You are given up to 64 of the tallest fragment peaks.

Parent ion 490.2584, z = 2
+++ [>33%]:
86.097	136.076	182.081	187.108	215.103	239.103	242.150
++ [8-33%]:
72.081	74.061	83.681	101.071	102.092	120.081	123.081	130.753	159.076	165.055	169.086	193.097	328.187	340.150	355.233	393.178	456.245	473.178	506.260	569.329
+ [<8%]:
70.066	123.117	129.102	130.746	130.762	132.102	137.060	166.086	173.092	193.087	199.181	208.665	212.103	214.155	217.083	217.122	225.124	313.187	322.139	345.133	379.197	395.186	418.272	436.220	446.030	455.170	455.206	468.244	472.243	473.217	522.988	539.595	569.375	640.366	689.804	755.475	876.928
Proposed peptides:
  DVIQLATGY 99%
Modified residues: none
Elemental formula: C44H70N10O15
Explained intensity: 73%
Backbone bonds with an ion: 7 of 8
Protein match: Phospholipid phosphatase-related protein type 3 (PLPPR3, Q6T4P5)
Position in protein: 149-157
Taxon: Homo sapiens
Residues whose order the peaks leave open: D1-V2
Interpreted peaks: y(1) = 182.08, a(2) = 187.11, L/I immonium = 86.10, y(2) = 239.10, Y immonium = 136.08, int IQ = 242.15, b(2) = 215.10, b(3) = 328.19, y(3) = 340.15, int TG = 159.08, b(4) = 456.25, V immonium = 72.08, b(5) = 569.33, int IQL = 355.23, y(5)-H2O = 506.26, T immonium = 74.06, Q immonium = 101.07, y(4)-H2O = 393.18, int QLA = 313.19, int AT = 173.09, b(6) = 640.37, int IQ-CO = 214.16, y(3)-H2O = 322.14

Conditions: Sample species: Homo sapiens. Conditions of this sample: material: leukemic blasts; clinical group: acute myeloid leukemia; extract: MHC class I peptides. Sample preparation did not include digestion with a protease. Instrument for these spectra: Q Exactive HF.